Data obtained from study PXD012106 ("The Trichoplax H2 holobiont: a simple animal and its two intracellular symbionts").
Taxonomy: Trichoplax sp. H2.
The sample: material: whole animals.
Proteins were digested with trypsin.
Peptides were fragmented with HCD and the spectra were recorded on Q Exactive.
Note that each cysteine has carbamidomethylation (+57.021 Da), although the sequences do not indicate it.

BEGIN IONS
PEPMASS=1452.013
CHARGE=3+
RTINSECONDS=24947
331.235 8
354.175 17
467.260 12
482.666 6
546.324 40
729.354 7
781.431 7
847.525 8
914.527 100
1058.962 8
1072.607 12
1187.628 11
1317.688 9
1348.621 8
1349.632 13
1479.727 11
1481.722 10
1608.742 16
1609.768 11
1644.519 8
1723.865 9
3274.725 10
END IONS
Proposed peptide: EGLSYNPYFTGGAIGMPQQLFDDMLEYEDGTPATVSQLAK (confidence 0.60)
Measured neutral mass: 4353.017 Da
Peak assignments: 331.235 = y3+, 546.324 = y5+, 914.527 = y9+, 1072.607 = y11+, 1187.628 = y12+, 1479.727 = y14+, 1348.621 = y24++, 354.175 = internal PQQ, 467.260 = internal PQQL, 729.354 = internal PQQLFD